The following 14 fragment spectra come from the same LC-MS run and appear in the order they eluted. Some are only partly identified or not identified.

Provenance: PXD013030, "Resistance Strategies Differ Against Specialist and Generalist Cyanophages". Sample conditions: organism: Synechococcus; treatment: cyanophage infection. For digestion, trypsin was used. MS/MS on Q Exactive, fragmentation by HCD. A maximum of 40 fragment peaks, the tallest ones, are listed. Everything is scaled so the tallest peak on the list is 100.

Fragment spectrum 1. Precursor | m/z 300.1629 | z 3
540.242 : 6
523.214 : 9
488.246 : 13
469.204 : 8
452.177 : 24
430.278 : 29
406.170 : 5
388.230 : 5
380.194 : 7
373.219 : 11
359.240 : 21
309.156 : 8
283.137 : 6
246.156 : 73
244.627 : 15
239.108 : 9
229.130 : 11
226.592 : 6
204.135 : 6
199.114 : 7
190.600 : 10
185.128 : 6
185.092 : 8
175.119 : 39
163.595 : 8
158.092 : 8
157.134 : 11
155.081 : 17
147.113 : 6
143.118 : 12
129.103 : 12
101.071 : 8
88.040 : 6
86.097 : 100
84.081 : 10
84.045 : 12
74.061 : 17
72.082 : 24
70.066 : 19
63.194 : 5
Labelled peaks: 175.119 -> y1, 359.240 -> y3, 430.278 -> y4, 469.204 -> b4, 540.242 -> b5, 158.092 -> y1-17, 452.177 -> b4-17, 523.214 -> b5-17, 101.071 -> a1, 157.134 -> internal-AI-28, 185.128 -> internal-AI, 70.066 -> imm(P), 84.045 -> imm(Q-17), 86.097 -> imm(L/I), 88.040 -> imm(D)
Putative peptide: QPQDAAIR (0.50) / QPQDAIAR (0.05)

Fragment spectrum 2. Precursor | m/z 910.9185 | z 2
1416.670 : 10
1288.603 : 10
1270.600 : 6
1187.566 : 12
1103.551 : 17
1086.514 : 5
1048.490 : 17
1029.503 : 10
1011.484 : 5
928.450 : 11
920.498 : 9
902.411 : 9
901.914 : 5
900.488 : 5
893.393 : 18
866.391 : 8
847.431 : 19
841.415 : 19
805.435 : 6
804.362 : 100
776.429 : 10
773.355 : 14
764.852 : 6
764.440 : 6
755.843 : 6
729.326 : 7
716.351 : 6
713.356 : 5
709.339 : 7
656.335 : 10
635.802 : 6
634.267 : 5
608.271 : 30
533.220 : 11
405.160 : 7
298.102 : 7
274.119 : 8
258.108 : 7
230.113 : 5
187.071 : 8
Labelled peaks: 405.160 -> y4, 533.220 -> y5, 634.267 -> y6, 893.393 -> y9, 656.335 -> b6, 713.356 -> b7, 841.415 -> b8, 928.450 -> b9, 1029.503 -> b10, 1086.514 -> b11, 1187.566 -> b12, 1288.603 -> b13, 1416.670 -> b14, 773.355 -> b15^2, 866.391 -> b17^2, 258.108 -> y3-18, 1011.484 -> b10-18, 1270.600 -> b13-18, 635.802 -> b13-18^2, 764.852 -> b15-17^2, 901.914 -> parent-18^2, 902.411 -> parent-17^2, 187.071 -> internal-EG, 230.113 -> internal-TQ
Putative peptide: VGAK(+57.02)NEGQSTGTTQEGEA (0.45) / (+57.02)-VGAKNEGQSTGTTQEGEA (0.15) / VGAKNE(+57.02)GQSTGTTQEGEA (0.10)

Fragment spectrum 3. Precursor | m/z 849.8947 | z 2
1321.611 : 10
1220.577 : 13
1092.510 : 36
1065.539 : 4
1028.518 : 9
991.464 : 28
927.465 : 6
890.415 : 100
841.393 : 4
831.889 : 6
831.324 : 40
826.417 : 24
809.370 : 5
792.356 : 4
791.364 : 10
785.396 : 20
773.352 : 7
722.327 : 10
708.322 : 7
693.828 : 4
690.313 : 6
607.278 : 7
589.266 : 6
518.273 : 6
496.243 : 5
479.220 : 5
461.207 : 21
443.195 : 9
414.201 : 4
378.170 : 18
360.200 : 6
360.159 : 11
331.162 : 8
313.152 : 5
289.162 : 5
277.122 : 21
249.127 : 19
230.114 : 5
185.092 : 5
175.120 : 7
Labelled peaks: 175.120 -> y1, 289.162 -> y2, 360.200 -> y3, 518.273 -> y5, 722.327 -> y7, 890.415 -> y9, 991.464 -> y10, 496.243 -> y10^2, 1092.510 -> y11, 1220.577 -> y12, 1321.611 -> y13, 277.122 -> b2, 378.170 -> b3, 479.220 -> b4, 607.278 -> b5, 708.322 -> b6, 809.370 -> b7, 826.417 -> y9-64, 927.465 -> y10-64, 1028.518 -> y11-64, 360.159 -> b3-18, 461.207 -> b4-18, 589.266 -> b5-18, 690.313 -> b6-18, 791.364 -> b7-18, 792.356 -> b7-17, 249.127 -> a2, 841.393 -> parent-17^2, 230.114 -> internal-TQ, 313.152 -> internal-TTQ-18, 331.162 -> internal-TTQ
Putative peptide: M(+31.99)LTTQTTPAGM(+15.99)SAANR (0.85)
Bond coverage: 11 of 15

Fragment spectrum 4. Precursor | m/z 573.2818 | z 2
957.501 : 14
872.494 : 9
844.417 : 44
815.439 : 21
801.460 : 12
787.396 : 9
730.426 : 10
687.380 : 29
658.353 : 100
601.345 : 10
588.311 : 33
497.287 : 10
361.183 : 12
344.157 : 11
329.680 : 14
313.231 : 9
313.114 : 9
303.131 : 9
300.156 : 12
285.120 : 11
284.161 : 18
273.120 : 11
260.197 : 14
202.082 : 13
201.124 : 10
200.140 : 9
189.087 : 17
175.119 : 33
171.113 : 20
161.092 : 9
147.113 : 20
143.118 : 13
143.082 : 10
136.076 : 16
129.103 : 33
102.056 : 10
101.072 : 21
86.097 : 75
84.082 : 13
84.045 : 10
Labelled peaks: 175.119 -> y1, 361.183 -> y3, 588.311 -> y5, 687.380 -> y6, 815.439 -> y7, 273.120 -> y2-17, 344.157 -> y3-17, 313.114 -> b4-18, 300.156 -> internal-LAD, 84.045 -> imm(Q-17), 86.097 -> imm(L/I), 101.072 -> imm(Q)
Putative peptide: SN(+0.98)GAQVNLADR (0.80)

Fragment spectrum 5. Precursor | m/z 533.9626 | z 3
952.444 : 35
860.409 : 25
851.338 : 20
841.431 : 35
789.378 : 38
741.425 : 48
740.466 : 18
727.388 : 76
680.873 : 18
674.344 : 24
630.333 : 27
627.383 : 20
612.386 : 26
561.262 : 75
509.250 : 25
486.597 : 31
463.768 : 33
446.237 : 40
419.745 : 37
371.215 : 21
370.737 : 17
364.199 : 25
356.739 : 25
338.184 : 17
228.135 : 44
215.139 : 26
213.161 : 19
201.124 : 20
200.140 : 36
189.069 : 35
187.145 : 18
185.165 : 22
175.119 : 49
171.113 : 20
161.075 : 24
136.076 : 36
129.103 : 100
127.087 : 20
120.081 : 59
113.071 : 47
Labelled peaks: 175.119 -> y1, 446.237 -> y4, 561.262 -> y5, 674.344 -> y6, 789.378 -> y7, 860.409 -> y8, 627.383 -> b5, 740.466 -> b6, 370.737 -> b6^2, 463.768 -> b8^2, 727.388 -> y13-18^2
Putative peptide: KLK(+57.02)EALADLDEAAR (0.55) / KLKE(+57.02)ALADLDEAAR (0.15)

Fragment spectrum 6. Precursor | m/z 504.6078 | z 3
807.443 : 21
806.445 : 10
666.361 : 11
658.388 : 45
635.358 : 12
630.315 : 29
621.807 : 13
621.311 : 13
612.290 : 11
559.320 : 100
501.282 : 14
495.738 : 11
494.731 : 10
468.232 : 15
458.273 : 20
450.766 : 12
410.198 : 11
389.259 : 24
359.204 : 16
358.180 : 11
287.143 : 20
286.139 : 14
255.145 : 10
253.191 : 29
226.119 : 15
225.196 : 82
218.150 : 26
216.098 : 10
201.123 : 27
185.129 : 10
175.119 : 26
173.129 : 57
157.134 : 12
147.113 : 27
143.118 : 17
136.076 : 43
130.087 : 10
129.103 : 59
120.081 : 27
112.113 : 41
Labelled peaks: 175.119 -> y1, 359.204 -> y3, 458.273 -> y4, 559.320 -> y5, 658.388 -> y6, 450.766 -> y8^2, 630.315 -> y11^2, 253.191 -> b2, 612.290 -> b5, 255.145 -> y2-17, 621.311 -> y11-18^2, 621.807 -> y11-17^2, 112.113 -> a1, 225.196 -> a2, 173.129 -> internal-VT-28, 201.123 -> internal-VT
Putative peptide: (+26.02)-LLEDDNKVTVSPR (0.85)
Bond coverage: 7 of 12

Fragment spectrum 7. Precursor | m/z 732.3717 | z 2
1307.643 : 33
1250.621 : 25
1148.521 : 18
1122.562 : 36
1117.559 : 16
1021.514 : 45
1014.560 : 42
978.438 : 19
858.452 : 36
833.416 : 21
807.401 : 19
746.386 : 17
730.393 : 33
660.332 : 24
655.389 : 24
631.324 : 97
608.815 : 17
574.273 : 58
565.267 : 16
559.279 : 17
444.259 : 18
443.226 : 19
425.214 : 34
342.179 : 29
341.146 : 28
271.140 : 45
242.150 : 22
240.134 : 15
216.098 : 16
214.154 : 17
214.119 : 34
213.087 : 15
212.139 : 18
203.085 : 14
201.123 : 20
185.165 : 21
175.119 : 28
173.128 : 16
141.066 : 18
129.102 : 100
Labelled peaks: 175.119 -> y1, 631.324 -> y5, 730.393 -> y6, 858.452 -> y7, 1021.514 -> y8, 1122.562 -> y9, 1250.621 -> y11, 1307.643 -> y12, 214.119 -> b2, 271.140 -> b3, 342.179 -> b4, 443.226 -> b5, 833.416 -> b8, 425.214 -> b5-18, 129.102 -> a1
Putative peptide: (+57.02)-VGGATYQVPMEVR (0.85)
Bond coverage: 9 of 12

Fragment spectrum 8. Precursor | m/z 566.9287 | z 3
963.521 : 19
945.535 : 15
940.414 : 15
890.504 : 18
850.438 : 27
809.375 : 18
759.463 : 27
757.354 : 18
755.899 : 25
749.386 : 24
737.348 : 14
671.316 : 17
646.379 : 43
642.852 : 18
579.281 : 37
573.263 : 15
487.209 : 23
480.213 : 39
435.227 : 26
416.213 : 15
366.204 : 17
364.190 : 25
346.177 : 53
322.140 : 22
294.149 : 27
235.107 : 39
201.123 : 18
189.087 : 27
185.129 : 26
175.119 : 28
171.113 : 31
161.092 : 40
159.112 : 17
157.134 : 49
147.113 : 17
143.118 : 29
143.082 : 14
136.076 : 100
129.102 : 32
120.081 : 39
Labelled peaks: 147.113 -> y1, 294.149 -> y2, 480.213 -> y4, 579.281 -> y5, 737.348 -> y7, 487.209 -> b3, 129.102 -> y1-18, 416.213 -> y4-64, 346.177 -> internal-PFT, 120.081 -> imm(F), 136.076 -> imm(Y)
Putative peptide: YWHPFTESAVADM(+15.99)K via the M+1 peak (0.90)
Bond coverage: 6 of 13

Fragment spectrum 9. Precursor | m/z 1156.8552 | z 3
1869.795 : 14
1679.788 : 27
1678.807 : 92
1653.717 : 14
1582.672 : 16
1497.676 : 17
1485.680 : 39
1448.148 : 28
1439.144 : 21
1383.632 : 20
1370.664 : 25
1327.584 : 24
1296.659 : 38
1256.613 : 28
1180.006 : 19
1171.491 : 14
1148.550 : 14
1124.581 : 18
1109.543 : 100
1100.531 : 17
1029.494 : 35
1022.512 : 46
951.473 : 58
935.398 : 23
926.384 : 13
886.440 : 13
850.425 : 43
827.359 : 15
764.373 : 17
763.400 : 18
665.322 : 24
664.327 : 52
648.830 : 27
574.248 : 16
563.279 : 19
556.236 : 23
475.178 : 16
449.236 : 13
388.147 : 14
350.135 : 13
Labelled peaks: 449.236 -> y4, 563.279 -> y5, 664.327 -> y6, 1327.584 -> y24^2, 388.147 -> b4, 475.178 -> b5, 574.248 -> b6, 556.236 -> b6-18, 350.135 -> internal-N(+0.98)FS
Putative peptide: DTGNSVQLEDRHTDATDIDN(+0.98)FSATSITNNSTK (0.50)

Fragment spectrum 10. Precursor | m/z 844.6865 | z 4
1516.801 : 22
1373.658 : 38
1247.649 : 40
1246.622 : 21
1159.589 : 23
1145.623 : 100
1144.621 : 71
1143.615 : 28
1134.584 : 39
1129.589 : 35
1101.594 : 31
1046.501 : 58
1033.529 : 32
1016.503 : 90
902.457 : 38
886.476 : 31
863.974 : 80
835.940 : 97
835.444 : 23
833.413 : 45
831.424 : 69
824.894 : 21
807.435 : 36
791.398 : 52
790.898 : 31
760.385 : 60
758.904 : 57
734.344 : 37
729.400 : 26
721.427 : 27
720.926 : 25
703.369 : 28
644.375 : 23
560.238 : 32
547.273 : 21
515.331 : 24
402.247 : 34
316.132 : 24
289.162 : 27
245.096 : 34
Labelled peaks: 289.162 -> y2, 402.247 -> y3, 515.331 -> y4, 644.375 -> y5, 886.476 -> y7, 1046.501 -> y8, 1159.589 -> y9, 1246.622 -> y10, 824.894 -> y14^2, 791.398 -> y27^4, 1516.801 -> b13, 758.904 -> b13^2, 807.435 -> b14^2, 863.974 -> b15^2, 316.132 -> internal-PM(+15.99)A
Putative peptide: VLHLVEKPEQDDLPLPM(+15.99)ASSLC(+57.02)NQEIINR via the M+1 peak (0.85)
Bond coverage: 12 of 28

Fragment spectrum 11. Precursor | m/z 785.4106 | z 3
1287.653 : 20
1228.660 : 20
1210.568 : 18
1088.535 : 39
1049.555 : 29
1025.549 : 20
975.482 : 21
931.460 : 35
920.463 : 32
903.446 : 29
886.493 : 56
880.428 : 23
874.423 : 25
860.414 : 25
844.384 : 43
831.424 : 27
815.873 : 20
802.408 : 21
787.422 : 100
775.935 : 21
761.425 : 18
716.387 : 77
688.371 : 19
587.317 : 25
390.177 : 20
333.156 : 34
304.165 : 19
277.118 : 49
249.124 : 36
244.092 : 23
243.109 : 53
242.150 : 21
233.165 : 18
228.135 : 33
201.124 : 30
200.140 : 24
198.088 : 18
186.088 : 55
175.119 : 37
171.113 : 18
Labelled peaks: 175.119 -> y1, 716.387 -> y6, 787.422 -> y7, 886.493 -> y8, 1049.555 -> y9, 761.425 -> b6, 831.424 -> b7-17, 1287.653 -> b12-18, 201.124 -> a2, 228.135 -> internal-VAG, 244.092 -> internal-DAG
Putative peptide: EVYK(+57.02)ALSIDAGTYVAGFSHLR (0.30)

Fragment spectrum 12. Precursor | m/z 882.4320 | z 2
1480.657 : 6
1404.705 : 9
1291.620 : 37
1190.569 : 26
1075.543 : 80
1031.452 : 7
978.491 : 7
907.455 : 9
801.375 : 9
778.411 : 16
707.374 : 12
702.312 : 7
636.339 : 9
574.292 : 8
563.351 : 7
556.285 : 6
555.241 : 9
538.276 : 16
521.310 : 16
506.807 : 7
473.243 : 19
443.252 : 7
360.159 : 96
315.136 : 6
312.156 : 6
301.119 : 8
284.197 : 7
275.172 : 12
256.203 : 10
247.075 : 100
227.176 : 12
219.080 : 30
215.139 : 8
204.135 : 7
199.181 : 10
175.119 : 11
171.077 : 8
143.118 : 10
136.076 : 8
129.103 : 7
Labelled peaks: no ion series assigned
Putative peptide: none found

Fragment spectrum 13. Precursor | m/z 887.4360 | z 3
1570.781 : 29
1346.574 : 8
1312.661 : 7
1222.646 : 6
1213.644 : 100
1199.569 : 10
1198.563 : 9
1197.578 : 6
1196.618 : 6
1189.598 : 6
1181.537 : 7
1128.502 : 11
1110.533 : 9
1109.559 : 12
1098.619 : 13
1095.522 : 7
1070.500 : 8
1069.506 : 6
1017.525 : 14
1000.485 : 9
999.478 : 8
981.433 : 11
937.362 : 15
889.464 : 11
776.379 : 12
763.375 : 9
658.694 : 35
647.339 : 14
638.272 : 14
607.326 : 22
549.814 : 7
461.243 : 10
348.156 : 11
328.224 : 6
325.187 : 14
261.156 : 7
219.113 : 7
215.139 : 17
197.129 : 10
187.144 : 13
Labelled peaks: 261.156 -> y2, 647.339 -> y6, 776.379 -> y7, 889.464 -> y8, 1017.525 -> y9, 1213.644 -> y11, 607.326 -> y11^2, 215.139 -> b2, 328.224 -> b3, 981.433 -> b8, 1128.502 -> b9, 1346.574 -> b11, 1000.485 -> y9-17, 1196.618 -> y11-17, 197.129 -> b2-18, 187.144 -> a2, 325.187 -> internal-PVQ
Putative peptide: TLINTYC(+57.02)DFM(+15.99)AVPVQLEGETVNK via the M+2 peak (0.99)
Bond coverage: 11 of 22

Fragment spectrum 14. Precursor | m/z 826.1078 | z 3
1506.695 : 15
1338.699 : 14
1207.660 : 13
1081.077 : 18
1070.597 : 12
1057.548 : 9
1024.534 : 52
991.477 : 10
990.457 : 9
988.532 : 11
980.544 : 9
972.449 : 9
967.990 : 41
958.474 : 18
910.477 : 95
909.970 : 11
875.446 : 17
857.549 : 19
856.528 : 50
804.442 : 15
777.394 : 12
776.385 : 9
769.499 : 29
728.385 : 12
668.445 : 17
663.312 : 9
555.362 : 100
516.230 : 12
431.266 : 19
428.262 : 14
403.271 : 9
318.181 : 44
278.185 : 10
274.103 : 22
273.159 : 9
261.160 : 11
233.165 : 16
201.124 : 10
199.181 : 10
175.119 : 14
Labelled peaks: 175.119 -> y1, 555.362 -> y5, 278.185 -> y5^2, 668.445 -> y6, 769.499 -> y7, 856.528 -> y8, 980.544 -> y18^2, 274.103 -> b3, 516.230 -> b5, 776.385 -> b7, 875.446 -> b8, 1506.695 -> b14, 777.394 -> b7 13C
Putative peptide: SADLEFIVKDESGDLSTLPGLLR via the M+1 peak (0.90)
Bond coverage: 10 of 22